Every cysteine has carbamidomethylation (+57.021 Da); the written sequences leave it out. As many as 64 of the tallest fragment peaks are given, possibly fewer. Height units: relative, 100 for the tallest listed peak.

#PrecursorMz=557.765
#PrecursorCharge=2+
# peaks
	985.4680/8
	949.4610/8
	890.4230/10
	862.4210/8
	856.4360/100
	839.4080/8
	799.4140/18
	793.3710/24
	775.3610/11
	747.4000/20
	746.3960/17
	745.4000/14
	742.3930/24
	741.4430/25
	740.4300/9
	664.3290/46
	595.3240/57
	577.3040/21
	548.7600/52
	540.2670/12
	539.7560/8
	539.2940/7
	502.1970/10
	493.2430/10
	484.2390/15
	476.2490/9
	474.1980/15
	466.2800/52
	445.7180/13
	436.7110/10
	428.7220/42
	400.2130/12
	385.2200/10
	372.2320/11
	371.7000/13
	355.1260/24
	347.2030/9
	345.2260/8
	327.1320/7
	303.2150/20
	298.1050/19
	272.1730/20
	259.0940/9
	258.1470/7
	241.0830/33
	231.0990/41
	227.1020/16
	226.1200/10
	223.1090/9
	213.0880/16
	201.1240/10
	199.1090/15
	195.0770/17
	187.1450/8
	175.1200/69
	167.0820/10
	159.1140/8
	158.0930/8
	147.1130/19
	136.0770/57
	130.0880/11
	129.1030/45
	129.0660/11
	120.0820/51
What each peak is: 175.1200 -> y1 +R | 303.2150 -> y2 +K | 466.2800 -> y3 +Y | 595.3240 -> y4 +E | 742.3930 -> y5 +F | 371.7000 -> y5²⁺ | 799.4140 -> y6 +G | 400.2130 -> y6²⁺ | 856.4360 -> y7 +G | 428.7220 -> y7²⁺ | 493.2430 -> y8²⁺ +E | 259.0940 -> b2 +EE | 158.0930 -> y1-NH3 | 839.4080 -> y7-NH3 | 484.2390 -> y8-H2O²⁺ | 241.0830 -> b2-H2O | 298.1050 -> b3-H2O | 355.1260 -> b4-H2O | 502.1970 -> b5-H2O | 231.0990 -> a2 | 548.7600 -> parent-H2O²⁺ | 120.0820 -> F immonium | 136.0770 -> Y immonium
Putative peptide: EEGGFEYKR
P(correct): 99%
Alternative assignments: none found
Modified residues: none; Calculated mass: 1113.5091 Da; Matched intensity: 57%; Protein: Coatomer subunit gamma (At4g34450, Q0WW26); Species: Arabidopsis thaliana; Precursor neutral mass: 1113.515 Da; Order taken from the database: none

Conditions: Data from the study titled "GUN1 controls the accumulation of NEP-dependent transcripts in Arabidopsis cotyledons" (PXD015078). Sample source (organism): Arabidopsis thaliana. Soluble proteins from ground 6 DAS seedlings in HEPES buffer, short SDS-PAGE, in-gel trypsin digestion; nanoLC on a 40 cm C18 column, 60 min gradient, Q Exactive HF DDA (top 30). Recorded for this sample: strain: Col-0; genotype: wild type; material: seedlings (cotyledons); treatment: lincomycin; time: 6 days after sowing; extract: soluble protein fraction. Peptides were generated by digestion with trypsin.